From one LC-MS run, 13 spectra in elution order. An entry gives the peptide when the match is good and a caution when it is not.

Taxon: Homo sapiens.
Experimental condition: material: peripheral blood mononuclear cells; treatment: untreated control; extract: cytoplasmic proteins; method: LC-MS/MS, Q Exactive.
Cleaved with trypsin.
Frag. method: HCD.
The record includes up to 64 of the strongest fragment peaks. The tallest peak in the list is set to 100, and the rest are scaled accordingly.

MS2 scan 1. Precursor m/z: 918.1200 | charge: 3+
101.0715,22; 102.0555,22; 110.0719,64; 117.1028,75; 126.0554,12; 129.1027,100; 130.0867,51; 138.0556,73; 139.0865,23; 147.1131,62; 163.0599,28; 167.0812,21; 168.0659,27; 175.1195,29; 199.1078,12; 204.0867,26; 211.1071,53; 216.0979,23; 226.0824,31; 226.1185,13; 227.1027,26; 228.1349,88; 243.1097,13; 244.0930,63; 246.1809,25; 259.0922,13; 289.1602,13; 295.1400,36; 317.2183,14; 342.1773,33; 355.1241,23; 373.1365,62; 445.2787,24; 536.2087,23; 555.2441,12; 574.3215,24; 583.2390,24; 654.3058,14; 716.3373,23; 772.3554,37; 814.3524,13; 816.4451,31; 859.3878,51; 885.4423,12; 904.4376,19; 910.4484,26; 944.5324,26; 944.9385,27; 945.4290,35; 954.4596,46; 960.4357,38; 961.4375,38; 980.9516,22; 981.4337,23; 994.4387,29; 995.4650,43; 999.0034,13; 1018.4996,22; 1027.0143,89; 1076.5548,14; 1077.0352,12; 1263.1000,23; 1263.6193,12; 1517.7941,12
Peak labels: {"129.1027": "y_1-H2O+", "1027.0143": "y_19++", "228.1349": "b_2+", "110.0719": "Imm-H", "147.1131": "y_1+", "373.1365": "internal NEE", "211.1071": "b_2-NH3+", "130.0867": "y_1-NH3+", "342.1773": "b_3+", "816.4451": "y_8+", "944.5324": "y_9+", "246.1809": "y_2+", "583.2390": "b_5-NH3+", "574.3215": "y_6+", "445.2787": "y_5+", "355.1241": "internal NEE-H2O", "102.0555": "Imm-E", "101.0715": "Imm-Q", "1018.4996": "y_19-NH3++", "317.2183": "y_3+", "1076.5548": "y_20++", "885.4423": "y_16++"}
Best match: VQNEEVGPEHDSQETKKLEEGAAVK selected as M+1 (90%)

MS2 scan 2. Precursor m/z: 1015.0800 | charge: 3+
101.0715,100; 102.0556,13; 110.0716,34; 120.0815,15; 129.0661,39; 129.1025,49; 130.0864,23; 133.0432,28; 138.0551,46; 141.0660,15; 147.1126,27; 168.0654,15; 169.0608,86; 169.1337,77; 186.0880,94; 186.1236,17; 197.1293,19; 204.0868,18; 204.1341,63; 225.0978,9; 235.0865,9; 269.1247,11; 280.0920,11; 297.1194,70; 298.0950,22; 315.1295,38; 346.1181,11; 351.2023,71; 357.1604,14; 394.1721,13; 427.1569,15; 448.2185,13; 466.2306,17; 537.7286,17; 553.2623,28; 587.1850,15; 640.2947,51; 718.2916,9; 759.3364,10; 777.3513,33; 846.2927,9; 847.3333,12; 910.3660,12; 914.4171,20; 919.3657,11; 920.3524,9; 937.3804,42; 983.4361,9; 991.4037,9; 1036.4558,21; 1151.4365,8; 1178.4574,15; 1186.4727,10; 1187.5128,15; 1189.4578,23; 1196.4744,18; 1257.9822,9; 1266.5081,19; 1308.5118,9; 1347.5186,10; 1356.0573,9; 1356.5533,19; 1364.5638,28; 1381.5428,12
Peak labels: {"101.0715": "Imm-Q", "186.0880": "internal GQ", "169.0608": "b_2-H2O+", "169.1337": "internal PV-CO", "351.2023": "y_3+", "297.1194": "b_3-H2O+", "204.1341": "y_2+", "640.2947": "y_6+", "129.1025": "y_1-H2O+", "937.3804": "y_8+", "315.1295": "b_3+", "110.0716": "Imm-H", "777.3513": "y_7+", "1364.5638": "y_23++", "553.2623": "y_5+", "133.0432": "Imm-C(cam)", "147.1126": "y_1+", "130.0864": "y_1-NH3+", "298.0950": "internal C[Carbamidomethyl]H", "1036.4558": "y_9+", "1266.5081": "y_21++", "1356.5533": "y_23-NH3++ 13C", "197.1293": "internal PV", "1196.4744": "y_10+", "466.2306": "y_4+", "186.1236": "y_2-H2O+", "120.0815": "Imm-F", "427.1569": "internal HSSD", "1178.4574": "y_10-H2O+", "357.1604": "internal PVC[Carbamidomethyl]", "448.2185": "y_4-H2O+", "102.0556": "a_1+", "394.1721": "b_4-H2O+", "1381.5428": "y_12+", "346.1181": "internal C[Carbamidomethyl]GQ", "919.3657": "y_8-H2O+", "759.3364": "y_7-H2O+", "1186.4727": "y_20++", "1257.9822": "y_21-NH3++", "1356.0573": "y_23-NH3++", "920.3524": "y_8-NH3+", "225.0978": "internal HS"}
Best match: EGQPVC[Carbamidomethyl]SQRGEC[Carbamidomethyl]LC[Carbamidomethyl]GQC[Carbamidomethyl]VC[Carbamidomethyl]HSSDFGK selected as M+1 (90%)

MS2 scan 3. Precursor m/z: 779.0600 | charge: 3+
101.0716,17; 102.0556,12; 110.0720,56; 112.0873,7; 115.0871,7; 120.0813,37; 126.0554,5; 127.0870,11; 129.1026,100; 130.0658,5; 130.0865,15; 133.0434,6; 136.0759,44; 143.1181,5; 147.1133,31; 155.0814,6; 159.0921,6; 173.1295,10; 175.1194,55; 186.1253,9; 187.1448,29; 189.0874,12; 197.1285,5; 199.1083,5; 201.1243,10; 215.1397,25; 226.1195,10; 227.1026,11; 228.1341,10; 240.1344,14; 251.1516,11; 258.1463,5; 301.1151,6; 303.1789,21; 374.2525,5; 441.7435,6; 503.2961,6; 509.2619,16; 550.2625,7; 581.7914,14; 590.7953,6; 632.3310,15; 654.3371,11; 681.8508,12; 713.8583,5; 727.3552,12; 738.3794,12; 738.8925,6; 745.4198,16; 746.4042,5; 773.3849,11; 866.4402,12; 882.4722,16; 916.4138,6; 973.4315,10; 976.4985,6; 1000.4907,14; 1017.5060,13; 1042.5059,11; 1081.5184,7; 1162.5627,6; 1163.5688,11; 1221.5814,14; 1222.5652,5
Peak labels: {"110.0720": "Imm-H", "175.1194": "y_1+", "136.0759": "Imm-Y", "101.0716": "Imm-Q", "745.4198": "y_6+", "509.2619": "b_8++", "882.4722": "y_7+", "632.3310": "y_5+", "581.7914": "b_9-H2O++", "1000.4907": "b_8-NH3+", "1017.5060": "b_8+", "727.3552": "b_11++", "102.0556": "Imm-E", "1042.5059": "y_8+", "773.3849": "precursor-NH3+++", "1163.5688": "b_9-NH3+", "112.0873": "Imm-R-NH3", "1081.5184": "y_17-NH3++", "1162.5627": "b_9-H2O+", "503.2961": "y_4+", "133.0434": "Imm-C(cam)", "441.7435": "y_7++", "590.7953": "b_9++", "374.2525": "y_3+"}
Best match: RRQNVAYEYLC[Carbamidomethyl]HLEEAKR (99%)

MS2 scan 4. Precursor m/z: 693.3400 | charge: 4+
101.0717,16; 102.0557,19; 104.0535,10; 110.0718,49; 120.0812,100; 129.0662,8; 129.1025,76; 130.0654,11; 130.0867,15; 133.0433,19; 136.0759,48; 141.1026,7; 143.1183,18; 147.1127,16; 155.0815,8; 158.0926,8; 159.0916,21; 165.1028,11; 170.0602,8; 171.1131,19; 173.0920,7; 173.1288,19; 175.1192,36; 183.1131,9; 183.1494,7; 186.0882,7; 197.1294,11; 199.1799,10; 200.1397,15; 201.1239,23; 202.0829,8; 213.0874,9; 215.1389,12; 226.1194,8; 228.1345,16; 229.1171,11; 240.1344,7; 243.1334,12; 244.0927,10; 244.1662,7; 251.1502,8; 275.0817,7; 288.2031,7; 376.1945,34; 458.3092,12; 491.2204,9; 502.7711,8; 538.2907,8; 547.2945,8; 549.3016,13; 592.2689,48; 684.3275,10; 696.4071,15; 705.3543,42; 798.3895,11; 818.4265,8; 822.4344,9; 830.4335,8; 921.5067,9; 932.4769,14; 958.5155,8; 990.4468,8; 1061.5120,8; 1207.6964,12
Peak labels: {"110.0718": "Imm-H", "592.2689": "y_5+", "705.3543": "y_6+", "175.1192": "y_1+", "376.1945": "y_3+", "102.0557": "Imm-E", "171.1131": "b_2+", "133.0433": "Imm-C(cam)", "143.1183": "a_2+", "932.4769": "y_8+", "549.3016": "b_5-H2O+", "798.3895": "b_15++", "104.0535": "Imm-M", "684.3275": "b_13++", "491.2204": "y_4+", "921.5067": "b_9+", "822.4344": "b_8+", "538.2907": "b_11-H2O++", "818.4265": "y_7+", "158.0926": "y_1-NH3+", "502.7711": "b_10-H2O++", "547.2945": "b_11++", "1061.5120": "y_9+"}
Best match: VAMKHPSAVTAC[Carbamidomethyl]NLDLENLITDSNR selected as M+1 (70%); VAMKHPSAVTAC[Carbamidomethyl]N[Deamidated]LDLENLITDSNR (20%)

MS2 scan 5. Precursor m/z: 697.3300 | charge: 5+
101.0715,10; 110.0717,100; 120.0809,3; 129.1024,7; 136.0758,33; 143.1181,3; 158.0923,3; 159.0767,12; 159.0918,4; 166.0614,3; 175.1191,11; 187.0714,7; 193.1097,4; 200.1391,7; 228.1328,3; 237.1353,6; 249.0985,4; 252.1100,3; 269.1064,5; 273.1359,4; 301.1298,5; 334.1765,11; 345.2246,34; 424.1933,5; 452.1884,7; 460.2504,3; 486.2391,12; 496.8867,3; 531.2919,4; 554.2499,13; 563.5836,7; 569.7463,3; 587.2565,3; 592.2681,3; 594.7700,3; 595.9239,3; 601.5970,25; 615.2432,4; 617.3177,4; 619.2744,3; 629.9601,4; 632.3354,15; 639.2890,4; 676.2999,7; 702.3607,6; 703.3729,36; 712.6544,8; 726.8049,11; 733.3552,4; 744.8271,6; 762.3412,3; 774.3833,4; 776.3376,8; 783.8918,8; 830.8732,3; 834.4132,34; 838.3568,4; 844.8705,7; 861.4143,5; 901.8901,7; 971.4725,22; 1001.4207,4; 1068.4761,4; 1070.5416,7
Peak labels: {"110.0717": "Imm-H", "703.3729": "y_7+", "834.4132": "y_8+", "345.2246": "y_3+", "136.0758": "Imm-Y", "601.5970": "b_15+++", "971.4725": "y_9+", "632.3354": "y_6+", "486.2391": "y_9++", "159.0767": "a_2+", "334.1765": "internal IYG", "175.1191": "y_1+", "726.8049": "b_12++", "101.0715": "Imm-Q", "776.3376": "b_13++", "712.6544": "b_18+++", "783.8918": "y_14++", "200.1391": "internal NI-CO", "187.0714": "b_2+", "452.1884": "b_4+", "901.8901": "b_15++", "1070.5416": "y_10+", "563.5836": "b_14+++", "844.8705": "b_14++", "702.3607": "y_13++", "237.1353": "internal VH", "301.1298": "internal HY", "424.1933": "a_4+", "269.1064": "internal HM", "531.2919": "y_5+", "1068.4761": "b_18++", "639.2890": "b_16+++", "159.0918": "Imm-W", "273.1359": "internal HY-CO", "158.0923": "y_1-NH3+", "460.2504": "y_4+", "228.1328": "internal NI", "252.1100": "internal HN"}
Best match: DAQHYGGWEHRDVHNIYGLYVHMATADGLR selected as M+1 (90%)

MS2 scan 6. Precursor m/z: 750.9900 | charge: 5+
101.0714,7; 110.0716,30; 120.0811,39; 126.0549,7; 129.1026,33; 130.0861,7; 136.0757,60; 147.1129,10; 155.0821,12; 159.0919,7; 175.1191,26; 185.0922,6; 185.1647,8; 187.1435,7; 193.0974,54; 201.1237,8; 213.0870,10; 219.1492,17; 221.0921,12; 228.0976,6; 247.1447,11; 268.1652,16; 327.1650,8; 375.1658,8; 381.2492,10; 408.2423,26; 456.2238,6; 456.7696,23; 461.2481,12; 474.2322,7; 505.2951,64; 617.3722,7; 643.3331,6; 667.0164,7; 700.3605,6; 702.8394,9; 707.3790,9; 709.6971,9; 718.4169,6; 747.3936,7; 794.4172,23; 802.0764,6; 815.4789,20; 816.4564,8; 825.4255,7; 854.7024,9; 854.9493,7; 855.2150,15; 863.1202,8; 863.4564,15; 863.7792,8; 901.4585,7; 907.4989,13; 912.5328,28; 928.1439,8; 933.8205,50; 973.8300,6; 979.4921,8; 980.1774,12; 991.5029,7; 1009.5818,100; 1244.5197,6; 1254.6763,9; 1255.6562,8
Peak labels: {"136.0757": "Imm-Y", "193.0974": "a_2+", "933.8205": "y_25+++", "110.0716": "Imm-H", "175.1191": "y_1+", "268.1652": "internal PGL", "863.4564": "y_23+++ 13C", "221.0921": "b_2+", "381.2492": "internal PGLL", "709.6971": "y_19+++", "979.4921": "y_26+++", "863.1202": "y_23+++", "101.0714": "Imm-Q", "667.0164": "y_18+++", "901.4585": "y_24+++", "617.3722": "internal PGLLVH", "991.5029": "y_18-NH3++", "747.3936": "y_20+++", "825.4255": "y_22+++", "643.3331": "y_17+++"}
Best match: GYN[Deamidated]PGLLVHPDLAYLQAEGGGDRQLGDREKELIR (40%); GYNPGLLVHPDLAYLQAEGGGDRQ[Deamidated]LGDREKELIR (20%); GYNPGLLVHPDLAYLQ[Deamidated]AEGGGDRQLGDREKELIR (20%)

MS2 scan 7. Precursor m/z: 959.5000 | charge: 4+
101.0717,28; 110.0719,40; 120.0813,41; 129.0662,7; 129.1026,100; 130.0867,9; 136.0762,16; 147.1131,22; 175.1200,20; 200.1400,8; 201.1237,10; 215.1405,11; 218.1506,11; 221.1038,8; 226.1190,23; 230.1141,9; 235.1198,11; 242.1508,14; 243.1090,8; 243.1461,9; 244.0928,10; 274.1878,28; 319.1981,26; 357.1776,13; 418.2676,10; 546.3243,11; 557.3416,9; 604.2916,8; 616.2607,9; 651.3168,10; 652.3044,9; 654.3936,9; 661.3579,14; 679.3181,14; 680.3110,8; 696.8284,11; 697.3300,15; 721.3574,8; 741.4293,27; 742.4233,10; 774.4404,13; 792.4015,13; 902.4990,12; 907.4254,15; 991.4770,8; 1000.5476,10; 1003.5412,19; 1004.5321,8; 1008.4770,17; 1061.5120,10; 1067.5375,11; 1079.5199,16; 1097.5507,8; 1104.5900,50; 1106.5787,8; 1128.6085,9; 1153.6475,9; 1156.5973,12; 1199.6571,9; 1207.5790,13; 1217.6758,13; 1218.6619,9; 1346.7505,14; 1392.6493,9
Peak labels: {"129.1026": "y_1-H2O+", "1104.5900": "y_10+", "110.0719": "Imm-H", "101.0717": "Imm-Q", "319.1981": "y_3+", "147.1131": "y_1+", "1003.5412": "y_9+", "1008.4770": "b_9+", "1079.5199": "b_10+", "907.4254": "b_8+", "697.3300": "b_13++ 13C", "661.3579": "y_6+", "242.1508": "internal LQ", "679.3181": "b_6+", "1207.5790": "b_11+", "1217.6758": "y_11+", "357.1776": "internal DLQ", "792.4015": "b_7+", "774.4404": "y_7+", "902.4990": "y_8+", "1156.5973": "y_20-NH3++", "696.8284": "b_13++", "546.3243": "y_5+", "215.1405": "internal IT", "218.1506": "y_2+", "1061.5120": "b_10-H2O+", "244.0928": "internal QD", "418.2676": "y_4+", "201.1237": "y_2-NH3+", "130.0867": "y_1-NH3+", "652.3044": "b_12-H2O++", "243.1461": "internal NK", "1199.6571": "y_11-H2O+", "230.1141": "internal TQ", "1392.6493": "b_13+", "200.1400": "y_2-H2O+", "604.2916": "b_11++", "243.1090": "internal QN"}
Best match: ADLQNHLDTAQNALQDKQQELNKITTQLDQVTAK selected as M+1 (85%)

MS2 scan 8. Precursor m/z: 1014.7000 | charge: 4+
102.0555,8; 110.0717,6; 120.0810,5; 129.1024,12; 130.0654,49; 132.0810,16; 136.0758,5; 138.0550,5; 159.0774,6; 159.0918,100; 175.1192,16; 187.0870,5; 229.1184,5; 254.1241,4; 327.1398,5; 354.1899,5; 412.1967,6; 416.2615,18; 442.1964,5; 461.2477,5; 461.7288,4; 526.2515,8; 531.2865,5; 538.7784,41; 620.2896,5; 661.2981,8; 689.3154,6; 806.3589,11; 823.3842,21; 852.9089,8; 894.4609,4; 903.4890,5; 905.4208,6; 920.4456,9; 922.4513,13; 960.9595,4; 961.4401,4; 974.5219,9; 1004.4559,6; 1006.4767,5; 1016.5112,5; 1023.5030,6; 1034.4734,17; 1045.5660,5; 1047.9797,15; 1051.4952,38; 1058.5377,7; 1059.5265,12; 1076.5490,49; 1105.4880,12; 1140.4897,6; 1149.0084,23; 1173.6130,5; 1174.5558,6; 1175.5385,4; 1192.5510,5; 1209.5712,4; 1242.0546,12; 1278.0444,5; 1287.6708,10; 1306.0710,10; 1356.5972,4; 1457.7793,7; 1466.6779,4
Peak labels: {"159.0918": "Imm-W", "1076.5490": "y_8+", "538.7784": "y_8++", "1149.0084": "y_19++", "416.2615": "y_3+", "175.1192": "y_1+", "1047.9797": "y_17++", "1105.4880": "y_18++", "1242.0546": "y_20++", "1059.5265": "y_8-NH3+", "1306.0710": "y_22++", "102.0555": "Imm-E", "661.2981": "internal PYERD", "852.9089": "y_13++", "1058.5377": "y_8-H2O+", "1140.4897": "b_9-H2O+", "1004.4559": "y_16++", "159.0774": "internal TG", "1174.5558": "y_9-NH3+", "229.1184": "internal EV", "136.0758": "Imm-Y", "531.2865": "y_4+", "1356.5972": "y_23++"}
Best match: [Carbamyl]-M[Oxidation]RNPWGEVEWTGAWSDSSSEWNNVDPYERDQLR (90%)

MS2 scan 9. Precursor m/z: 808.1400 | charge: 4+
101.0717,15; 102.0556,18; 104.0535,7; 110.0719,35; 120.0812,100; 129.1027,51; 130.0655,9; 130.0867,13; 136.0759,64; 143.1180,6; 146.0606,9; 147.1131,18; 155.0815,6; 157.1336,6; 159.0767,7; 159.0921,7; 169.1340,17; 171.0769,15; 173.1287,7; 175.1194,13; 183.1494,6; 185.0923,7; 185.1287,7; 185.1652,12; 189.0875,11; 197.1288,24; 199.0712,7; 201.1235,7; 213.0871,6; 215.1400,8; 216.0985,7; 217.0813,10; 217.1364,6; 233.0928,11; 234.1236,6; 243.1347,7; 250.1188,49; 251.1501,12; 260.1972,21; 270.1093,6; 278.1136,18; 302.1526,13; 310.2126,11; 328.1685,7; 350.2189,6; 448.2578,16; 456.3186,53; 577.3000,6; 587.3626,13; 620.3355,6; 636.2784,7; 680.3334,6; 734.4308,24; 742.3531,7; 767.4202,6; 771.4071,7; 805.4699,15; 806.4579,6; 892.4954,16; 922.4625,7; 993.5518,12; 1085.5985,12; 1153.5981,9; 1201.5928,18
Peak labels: {"120.0812": "Imm-F", "136.0759": "Imm-Y", "456.3186": "y_4+", "129.1027": "y_1-H2O+", "250.1188": "a_2+", "110.0719": "Imm-H", "197.1288": "internal PV", "734.4308": "y_6+", "260.1972": "y_2+", "278.1136": "b_2+", "147.1131": "y_1+", "102.0556": "Imm-E", "169.1340": "internal PV-CO", "892.4954": "y_8+", "805.4699": "y_7+", "171.0769": "internal ST-H2O", "130.0867": "y_1-NH3+", "587.3626": "y_5+", "251.1501": "internal HI", "993.5518": "y_9+", "189.0875": "internal ST", "310.2126": "internal PVL", "217.0813": "internal SE", "215.1400": "internal LT", "159.0767": "internal SA", "328.1685": "internal MPV", "199.0712": "internal SE-H2O", "742.3531": "b_13++", "104.0535": "Imm-M", "636.2784": "b_11++", "350.2189": "internal HIV"}
Best match: NYSEGLTMHTHIVSTSNFSETSAFMPVLK selected as M+1 (90%)

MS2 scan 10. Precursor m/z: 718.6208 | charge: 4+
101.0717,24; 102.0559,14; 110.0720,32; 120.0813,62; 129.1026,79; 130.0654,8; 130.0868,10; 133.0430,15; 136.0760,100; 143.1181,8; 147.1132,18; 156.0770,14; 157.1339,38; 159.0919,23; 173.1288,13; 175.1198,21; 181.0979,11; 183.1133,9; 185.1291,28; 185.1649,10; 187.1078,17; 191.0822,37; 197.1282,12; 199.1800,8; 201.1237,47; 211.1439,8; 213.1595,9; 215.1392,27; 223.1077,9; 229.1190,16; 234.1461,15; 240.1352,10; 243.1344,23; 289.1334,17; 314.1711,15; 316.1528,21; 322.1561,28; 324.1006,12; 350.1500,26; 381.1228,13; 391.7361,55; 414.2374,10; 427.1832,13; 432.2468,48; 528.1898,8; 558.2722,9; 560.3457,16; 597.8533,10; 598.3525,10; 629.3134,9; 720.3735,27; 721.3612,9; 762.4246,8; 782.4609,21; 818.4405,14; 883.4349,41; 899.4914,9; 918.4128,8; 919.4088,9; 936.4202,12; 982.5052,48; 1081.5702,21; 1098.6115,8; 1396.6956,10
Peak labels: {"136.0760": "Imm-Y", "129.1026": "y_1-H2O+", "982.5052": "y_8+", "432.2468": "y_4+", "883.4349": "y_7+", "322.1561": "a_2+", "720.3735": "y_6+", "350.1500": "b_2+", "101.0717": "Imm-Q", "159.0919": "y_3-H2O++", "1081.5702": "y_9+", "316.1528": "internal LSD", "147.1132": "y_1+", "560.3457": "y_5+", "314.1711": "internal AIE", "133.0430": "Imm-C(cam)", "234.1461": "y_2+", "102.0559": "Imm-E", "936.4202": "b_7+", "414.2374": "y_4-H2O+", "130.0868": "y_1-NH3+", "558.2722": "internal WEKN", "919.4088": "b_7-NH3+", "918.4128": "b_7-H2O+"}
Best match: YWEKNQSIAIELSDLVVYC[Carbamidomethyl]KPTSK (90%)

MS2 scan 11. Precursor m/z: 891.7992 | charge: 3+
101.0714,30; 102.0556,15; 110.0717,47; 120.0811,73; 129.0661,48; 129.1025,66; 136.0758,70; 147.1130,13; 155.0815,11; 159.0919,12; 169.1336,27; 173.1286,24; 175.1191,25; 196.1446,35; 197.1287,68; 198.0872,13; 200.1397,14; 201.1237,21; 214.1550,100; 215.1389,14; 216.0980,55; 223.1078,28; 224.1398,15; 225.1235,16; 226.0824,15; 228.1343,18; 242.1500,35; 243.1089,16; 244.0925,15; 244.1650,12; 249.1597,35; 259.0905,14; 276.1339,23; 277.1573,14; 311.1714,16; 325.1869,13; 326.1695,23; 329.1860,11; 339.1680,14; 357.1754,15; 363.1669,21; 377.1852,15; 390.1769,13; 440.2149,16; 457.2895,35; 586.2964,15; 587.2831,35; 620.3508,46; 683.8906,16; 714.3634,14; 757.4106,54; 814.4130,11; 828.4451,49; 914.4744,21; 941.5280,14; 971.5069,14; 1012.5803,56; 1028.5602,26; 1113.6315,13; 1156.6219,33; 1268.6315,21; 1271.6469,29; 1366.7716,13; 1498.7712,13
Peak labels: {"214.1550": "a_2+", "120.0811": "Imm-F", "136.0758": "Imm-Y", "197.1287": "internal IT-H2O", "129.1025": "y_1-H2O+", "216.0980": "internal TN", "757.4106": "y_6+", "828.4451": "y_7+", "110.0717": "Imm-H", "620.3508": "y_5+", "587.2831": "b_5-NH3+", "242.1500": "b_2+", "457.2895": "y_4+", "1156.6219": "y_10+", "101.0714": "a_1+", "1271.6469": "y_11+", "1028.5602": "y_9+", "173.1286": "internal LS-CO", "276.1339": "internal FQ", "326.1695": "b_3-NH3+", "201.1237": "internal LS", "363.1669": "internal TNF", "914.4744": "y_16++", "228.1343": "internal NL", "440.2149": "b_4-NH3+", "225.1235": "b_2-NH3+", "224.1398": "b_2-H2O+", "226.0824": "internal EN-H2O", "586.2964": "b_5-H2O+", "244.0925": "internal EN", "357.1754": "internal IEN", "102.0556": "Imm-E", "200.1397": "internal NL-CO", "339.1680": "internal IEN-H2O", "215.1389": "internal IT", "941.5280": "y_8+", "714.3634": "b_6-H2O+", "390.1769": "internal NFQ", "198.0872": "internal TN-H2O", "325.1869": "b_3-H2O+", "147.1130": "y_1+", "1498.7712": "y_13+", "244.1650": "y_2+", "814.4130": "y_14++"}
Best match: QITNFQLSIENLDQSLAHYGRPK selected as M+1 (90%)

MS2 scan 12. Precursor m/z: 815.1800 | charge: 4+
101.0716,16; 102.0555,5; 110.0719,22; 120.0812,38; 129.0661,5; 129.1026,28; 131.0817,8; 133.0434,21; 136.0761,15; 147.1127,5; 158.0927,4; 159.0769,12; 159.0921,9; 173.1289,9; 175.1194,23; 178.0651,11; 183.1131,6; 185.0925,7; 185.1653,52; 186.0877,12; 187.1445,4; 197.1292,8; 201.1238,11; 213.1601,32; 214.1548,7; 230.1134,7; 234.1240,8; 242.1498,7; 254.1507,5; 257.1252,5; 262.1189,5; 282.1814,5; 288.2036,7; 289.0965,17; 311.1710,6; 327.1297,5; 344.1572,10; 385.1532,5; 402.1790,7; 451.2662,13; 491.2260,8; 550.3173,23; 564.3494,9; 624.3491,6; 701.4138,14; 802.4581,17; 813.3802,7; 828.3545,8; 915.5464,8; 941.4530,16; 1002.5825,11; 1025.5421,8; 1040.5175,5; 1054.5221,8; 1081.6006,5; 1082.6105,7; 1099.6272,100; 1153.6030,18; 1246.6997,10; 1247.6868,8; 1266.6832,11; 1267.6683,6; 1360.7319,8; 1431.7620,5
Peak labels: {"1099.6272": "y_9+", "185.1653": "a_2+", "120.0812": "Imm-F", "213.1601": "b_2+", "175.1194": "y_1+", "550.3173": "y_9++", "110.0719": "Imm-H", "133.0434": "Imm-C(cam)", "1153.6030": "b_10+", "802.4581": "y_6+", "289.0965": "internal C[Carbamidomethyl]Q", "101.0716": "Imm-Q", "136.0761": "Imm-Y", "701.4138": "y_5+", "451.2662": "y_3+", "159.0769": "internal SA", "186.0877": "internal AN", "1002.5825": "y_8+", "1266.6832": "b_11+", "201.1238": "internal LS", "1246.6997": "y_10+", "344.1572": "internal SAAN", "173.1289": "internal LS-CO", "564.3494": "y_4+", "1360.7319": "y_11+", "1025.5421": "b_9+", "915.5464": "y_7+", "234.1240": "internal NF-CO", "131.0817": "internal SA-CO", "230.1134": "internal SAA", "214.1548": "internal QL-CO", "288.2036": "y_2+", "402.1790": "internal QLC[Carbamidomethyl]", "1082.6105": "y_9-NH3+", "185.0925": "internal PS", "242.1498": "internal QL", "183.1131": "internal LS-H2O", "257.1252": "internal AAN", "1431.7620": "y_12+", "262.1189": "internal NF", "158.0927": "y_1-NH3+"}
Best match: LVLSVNHFDQLC[Carbamidomethyl]QISAANFPSLTHLYIR selected as M+1 (90%)

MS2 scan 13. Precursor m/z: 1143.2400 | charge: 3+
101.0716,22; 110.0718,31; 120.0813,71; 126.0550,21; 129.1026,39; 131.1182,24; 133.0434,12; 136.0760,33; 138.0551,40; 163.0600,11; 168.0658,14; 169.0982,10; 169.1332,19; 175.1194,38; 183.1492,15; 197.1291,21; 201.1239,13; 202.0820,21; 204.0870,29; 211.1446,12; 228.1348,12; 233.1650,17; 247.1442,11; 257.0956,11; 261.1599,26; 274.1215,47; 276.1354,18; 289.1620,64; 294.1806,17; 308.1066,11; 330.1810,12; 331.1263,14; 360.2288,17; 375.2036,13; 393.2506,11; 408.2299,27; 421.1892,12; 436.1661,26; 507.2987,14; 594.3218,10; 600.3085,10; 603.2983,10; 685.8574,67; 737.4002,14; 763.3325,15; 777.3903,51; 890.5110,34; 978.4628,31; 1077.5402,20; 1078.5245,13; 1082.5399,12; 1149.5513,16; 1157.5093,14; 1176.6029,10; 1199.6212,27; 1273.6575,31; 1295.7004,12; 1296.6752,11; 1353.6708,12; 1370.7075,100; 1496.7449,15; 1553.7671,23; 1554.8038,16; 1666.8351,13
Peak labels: {"1370.7075": "y_12+", "120.0813": "Imm-F", "685.8574": "y_12++", "289.1620": "y_2+", "777.3903": "y_6+", "274.1215": "b_2+", "175.1194": "y_1+", "136.0760": "Imm-Y", "110.0718": "Imm-H", "978.4628": "y_8+", "1273.6575": "y_11+", "436.1661": "internal C[Carbamidomethyl]FQ", "261.1599": "internal FL", "101.0716": "Imm-Q", "197.1291": "internal PV", "202.0820": "internal SN", "1077.5402": "y_9+", "169.1332": "internal PV-CO", "276.1354": "internal FQ", "360.2288": "internal VFL", "233.1650": "internal FL-CO", "294.1806": "internal PPV", "183.1492": "internal LP-CO", "375.2036": "internal FQV", "133.0434": "Imm-C(cam)", "228.1348": "internal QV", "421.1892": "b_3+", "1353.6708": "y_12-NH3+", "211.1446": "internal LP", "393.2506": "internal PPVV", "308.1066": "internal C[Carbamidomethyl]F", "247.1442": "internal VF", "594.3218": "internal PPVVSN", "1176.6029": "y_10+"}
Best match: LC[Carbamidomethyl]FQVFLPDEHGN[Deamidated]LTTALPPVVSNPIYDNR (50%); LC[Carbamidomethyl]FQ[Deamidated]VFLPDEHGNLTTALPPVVSNPIYDNR (25%); LC[Carbamidomethyl]FQVFLPDEHGNLTTALPPVVSNPIYDNR selected as M+1 (15%)